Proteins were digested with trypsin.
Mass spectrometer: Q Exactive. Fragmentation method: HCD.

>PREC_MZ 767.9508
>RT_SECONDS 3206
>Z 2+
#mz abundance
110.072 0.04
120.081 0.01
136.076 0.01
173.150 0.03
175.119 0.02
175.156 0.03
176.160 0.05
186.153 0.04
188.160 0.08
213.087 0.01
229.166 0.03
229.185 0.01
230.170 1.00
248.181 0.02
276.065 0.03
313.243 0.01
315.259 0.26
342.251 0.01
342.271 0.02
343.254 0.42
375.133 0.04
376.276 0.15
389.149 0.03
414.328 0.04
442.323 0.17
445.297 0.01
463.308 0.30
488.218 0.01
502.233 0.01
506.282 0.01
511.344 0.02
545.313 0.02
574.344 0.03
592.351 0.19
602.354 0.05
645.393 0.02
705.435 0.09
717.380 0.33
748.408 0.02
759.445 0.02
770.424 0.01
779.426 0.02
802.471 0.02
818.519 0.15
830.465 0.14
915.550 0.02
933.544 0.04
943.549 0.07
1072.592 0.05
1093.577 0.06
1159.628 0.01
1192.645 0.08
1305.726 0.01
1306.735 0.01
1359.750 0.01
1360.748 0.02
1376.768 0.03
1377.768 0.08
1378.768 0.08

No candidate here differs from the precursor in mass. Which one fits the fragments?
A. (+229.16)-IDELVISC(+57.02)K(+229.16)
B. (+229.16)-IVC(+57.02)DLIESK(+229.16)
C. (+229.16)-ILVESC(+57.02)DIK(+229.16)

The answer is (+229.16)-IVC(+57.02)DLIESK(+229.16), option B. Match counts for b and y ions: 4 for A, 16 for B and 4 for C.

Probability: 0.99
Assigned peaks:
intact tag	230.170
int. C(+57.02)D	276.065
a1	315.259
b1	343.254
int. VC(+57.02)D	375.133
y1	376.276
int. C(+57.02)DL	389.149
a2	414.328
b2	442.323
y2-H2O	445.297
y2	463.308
int. VC(+57.02)DL	488.218
int. C(+57.02)DLI	502.233
y3-H2O	574.344
y3	592.351
b3	602.354
y4	705.435
b4	717.380
a5	802.471
y5	818.519
b5	830.465
a6	915.550
y6	933.544
b6	943.549
b7	1072.592
y7	1093.577
b8	1159.628
y8	1192.645